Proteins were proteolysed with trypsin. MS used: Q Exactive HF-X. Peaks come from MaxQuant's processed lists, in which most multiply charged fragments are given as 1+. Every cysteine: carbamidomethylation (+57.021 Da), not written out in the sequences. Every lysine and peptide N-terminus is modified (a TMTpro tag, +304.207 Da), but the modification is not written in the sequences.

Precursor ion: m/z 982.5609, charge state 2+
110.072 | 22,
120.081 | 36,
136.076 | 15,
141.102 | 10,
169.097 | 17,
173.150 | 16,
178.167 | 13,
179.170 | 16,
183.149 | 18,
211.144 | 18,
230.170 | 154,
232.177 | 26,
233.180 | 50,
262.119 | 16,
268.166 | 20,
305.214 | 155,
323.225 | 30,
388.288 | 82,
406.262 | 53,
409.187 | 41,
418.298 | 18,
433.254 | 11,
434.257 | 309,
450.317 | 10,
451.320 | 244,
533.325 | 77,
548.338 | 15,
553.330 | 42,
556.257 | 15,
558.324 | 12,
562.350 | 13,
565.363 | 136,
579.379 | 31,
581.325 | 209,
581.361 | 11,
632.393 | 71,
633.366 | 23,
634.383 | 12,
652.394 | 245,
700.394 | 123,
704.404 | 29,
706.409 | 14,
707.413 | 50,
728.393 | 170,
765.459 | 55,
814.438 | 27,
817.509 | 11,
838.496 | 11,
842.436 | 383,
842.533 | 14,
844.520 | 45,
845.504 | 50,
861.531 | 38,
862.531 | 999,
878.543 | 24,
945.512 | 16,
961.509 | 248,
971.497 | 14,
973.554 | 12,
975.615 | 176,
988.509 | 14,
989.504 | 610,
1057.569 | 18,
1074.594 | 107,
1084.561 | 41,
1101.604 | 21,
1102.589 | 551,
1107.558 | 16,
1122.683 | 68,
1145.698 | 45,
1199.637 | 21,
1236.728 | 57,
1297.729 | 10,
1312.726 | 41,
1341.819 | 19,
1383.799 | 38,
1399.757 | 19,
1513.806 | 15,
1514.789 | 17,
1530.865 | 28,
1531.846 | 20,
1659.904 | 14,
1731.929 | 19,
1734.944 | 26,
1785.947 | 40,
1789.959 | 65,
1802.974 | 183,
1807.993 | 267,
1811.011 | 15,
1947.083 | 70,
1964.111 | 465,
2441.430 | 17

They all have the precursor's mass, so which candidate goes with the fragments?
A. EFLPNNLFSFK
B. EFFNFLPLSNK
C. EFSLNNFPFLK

EFFNFLPLSNK, labeled B.

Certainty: 0.99
Fragment annotation:
* 862.531 = y5
* 989.504 = b5
* 1102.589 = b6
* 1964.111 = p
* 842.436 = b4
* 434.257 = b1
* 961.509 = a5
* 652.394 = y3
* 451.320 = y1
* 581.325 = b2
* 975.615 = y6
* 728.393 = b3
* 305.214 = tag ion
* 565.363 = y2
* 700.394 = a3
* 1074.594 = a6
* 1122.683 = y7
* 1236.728 = y8
* 406.262 = a1
* 845.504 = y5-NH3
* 844.520 = y5-H2O
* 553.330 = a2
* 409.187 = int FFN
* 1312.726 = b8
* 1383.799 = y9
* 120.081 = F immonium
* 1530.865 = y10
* 814.438 = a4
* 1199.637 = b7
* 1399.757 = b9
* 183.149 = int LP-CO
* 211.144 = int LP
* 262.119 = int FN
* 1513.806 = b10
* 556.257 = int FFNF
* 548.338 = y2-NH3
* 971.497 = b5-H2O
* 634.383 = y3-H2O
* 973.554 = p-H2O 2+